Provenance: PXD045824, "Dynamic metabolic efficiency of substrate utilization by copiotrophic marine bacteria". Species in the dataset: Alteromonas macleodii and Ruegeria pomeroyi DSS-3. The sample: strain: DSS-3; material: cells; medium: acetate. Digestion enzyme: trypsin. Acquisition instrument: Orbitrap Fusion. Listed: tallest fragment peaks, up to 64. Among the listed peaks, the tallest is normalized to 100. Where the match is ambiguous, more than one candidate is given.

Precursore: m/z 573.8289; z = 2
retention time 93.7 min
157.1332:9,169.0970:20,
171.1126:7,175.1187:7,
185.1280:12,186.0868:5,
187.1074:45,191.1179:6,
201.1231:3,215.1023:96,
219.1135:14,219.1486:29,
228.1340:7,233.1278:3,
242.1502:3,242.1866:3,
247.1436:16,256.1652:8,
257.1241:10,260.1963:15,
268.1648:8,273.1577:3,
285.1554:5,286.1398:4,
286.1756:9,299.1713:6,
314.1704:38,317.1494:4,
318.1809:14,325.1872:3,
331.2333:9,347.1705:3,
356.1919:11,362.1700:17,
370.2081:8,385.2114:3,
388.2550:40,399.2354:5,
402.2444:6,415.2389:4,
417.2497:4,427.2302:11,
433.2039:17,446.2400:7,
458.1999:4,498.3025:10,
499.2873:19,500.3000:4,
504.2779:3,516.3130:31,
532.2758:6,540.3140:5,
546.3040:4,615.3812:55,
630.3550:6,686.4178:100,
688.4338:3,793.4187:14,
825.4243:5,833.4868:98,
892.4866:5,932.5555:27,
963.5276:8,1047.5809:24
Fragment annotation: 157.1332 int AL-CO | 171.1126 int AV | 185.1280 int AL | 186.0868 int QG | 187.1074 a2 | 191.1179 int FA-CO | 215.1023 b2 | 219.1135 int FA | 219.1486 int VF-CO | 228.1340 int VQ | 242.1502 int GAL | 242.1866 y2-H2O | 247.1436 int VF | 257.1241 int QGA | 260.1963 y2 | 285.1554 int VQG | 286.1756 a3 | 299.1713 int AVQ | 314.1704 b3 | 318.1809 int VFA | 331.2333 y3 | 356.1919 int AVQG | 362.1700 int DVF | 370.2081 int QGAL | 388.2550 y4 | 417.2497 y8++ | 433.2039 int DVFA | 446.2400 int FAVQ | 499.2873 y5-NH3 | 504.2779 a5 | 516.3130 y5 | 532.2758 b5 | 615.3812 y6 | 686.4178 y7 | 833.4868 y8 | 932.5555 y9 | 1047.5809 y10
ID: VDVFAVQGALK, probability 99%
Mods: none
Monoisotopic mass: 1145.6445 Da
Share of listed intensity explained: 84%
Protein match: Malate synthase G (glcB, Q5LPK9)
Protein positions: 546-556
Protein's organism: Ruegeria pomeroyi
Precursor neutral mass: 1145.643 Da
Residues whose order the peaks leave open: L10-K11